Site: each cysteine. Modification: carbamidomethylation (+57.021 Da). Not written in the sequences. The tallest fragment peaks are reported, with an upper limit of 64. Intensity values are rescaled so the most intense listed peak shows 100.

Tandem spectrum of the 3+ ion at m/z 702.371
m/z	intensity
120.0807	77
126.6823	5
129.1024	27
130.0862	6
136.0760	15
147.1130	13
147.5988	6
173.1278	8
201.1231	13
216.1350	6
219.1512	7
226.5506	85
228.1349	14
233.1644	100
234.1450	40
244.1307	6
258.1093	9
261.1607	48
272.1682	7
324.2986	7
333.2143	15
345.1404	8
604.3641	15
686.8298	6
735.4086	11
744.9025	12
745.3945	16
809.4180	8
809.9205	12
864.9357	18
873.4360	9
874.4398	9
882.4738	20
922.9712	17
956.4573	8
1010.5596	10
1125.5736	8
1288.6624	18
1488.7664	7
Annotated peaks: {"147.11": "y(1)", "234.15": "y(2)", "333.21": "y(3)", "604.36": "y(6)", "735.41": "y(7)", "882.47": "y(8)", "1010.56": "y(9)", "1288.66": "y(11)", "1488.77": "y(13)", "744.90": "y(13)^2", "809.42": "y(14)^2", "873.44": "y(15)^2", "922.97": "y(16)^2", "261.16": "b(2)", "129.10": "y(1)-18", "130.09": "y(1)-17", "216.14": "y(2)-18", "864.94": "y(15)-17^2", "233.16": "a(2)", "173.13": "internal-SI-28", "201.12": "internal-SI", "228.13": "internal-VQ", "244.13": "internal-DK", "258.11": "internal-QE", "345.14": "internal-QES", "120.08": "Imm-F", "136.08": "Imm-Y", "809.92": "y(14)^2 13C"}
Candidates:
- LFVQESIYDKFMSALVSK 99%
PTMs: none
Elemental formula: C98H153N21O28S
Matched intensity: 77%
Backbone bonds with an ion: 12 of 17
Precursor neutral mass: 2104.091 Da

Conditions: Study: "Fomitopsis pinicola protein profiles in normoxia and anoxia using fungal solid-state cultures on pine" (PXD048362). The sample was taken from Fomitopsis pinicola. Cleaved with trypsin. Measured on Orbitrap Exploris 480.